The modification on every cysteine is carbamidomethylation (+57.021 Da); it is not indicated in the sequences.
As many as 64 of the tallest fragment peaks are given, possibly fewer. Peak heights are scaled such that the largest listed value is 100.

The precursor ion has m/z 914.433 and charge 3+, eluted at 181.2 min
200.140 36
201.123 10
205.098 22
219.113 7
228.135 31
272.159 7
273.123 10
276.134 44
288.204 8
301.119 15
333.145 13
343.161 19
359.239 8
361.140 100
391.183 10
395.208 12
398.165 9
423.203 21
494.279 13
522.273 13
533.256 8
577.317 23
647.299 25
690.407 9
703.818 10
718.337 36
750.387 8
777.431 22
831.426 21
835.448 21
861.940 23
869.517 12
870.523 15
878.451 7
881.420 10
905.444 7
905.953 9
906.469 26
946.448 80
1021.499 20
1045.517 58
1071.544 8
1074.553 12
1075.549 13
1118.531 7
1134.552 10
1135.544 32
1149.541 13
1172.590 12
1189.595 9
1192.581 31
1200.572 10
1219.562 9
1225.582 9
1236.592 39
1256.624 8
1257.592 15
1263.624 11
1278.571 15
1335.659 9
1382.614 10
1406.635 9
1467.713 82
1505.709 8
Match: NLDMSM[Oxidation]VDKVEQVTNDESIAM[Oxidation]ALR 95%; or NLDM[Oxidation]SMVDKVEQVTNDESIAM[Oxidation]ALR 5%
These differ only in where the modification sits.
Elemental formula: C111H189N31O43S3; Explained intensity: 33%; Backbone bonds with an ion: 15 of 23; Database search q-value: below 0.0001; Neutral mass: 2740.277 Da
Fragment annotation, assuming the first: 200.140 a2; 228.135 b2; 272.159 SIA internal; 288.204 y2; 343.161 b3; 359.239 y3; 577.317 y5; 690.407 y6; 703.818 b12^2; 777.431 y7; 906.469 y8; 1021.499 y9; 1071.544 y10-CH4SO; 1134.552 y20^2; 1135.544 y10; 1149.541 b10; 1172.590 y11-CH4SO; 1219.562 y11-NH3; 1225.582 y22-CH4SO^2; 1236.592 y11; 1257.592 y22^2; 1278.571 b11; 1335.659 y12; 1406.635 b12; 1505.709 b13

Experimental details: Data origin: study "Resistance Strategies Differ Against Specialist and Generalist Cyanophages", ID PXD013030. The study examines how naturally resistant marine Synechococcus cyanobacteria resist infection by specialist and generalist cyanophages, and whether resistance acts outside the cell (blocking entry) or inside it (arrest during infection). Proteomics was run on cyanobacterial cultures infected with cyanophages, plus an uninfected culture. Experimental condition: organism: Synechococcus; treatment: cyanophage infection. Protease: trypsin. Run on Q Exactive, fragmented with HCD.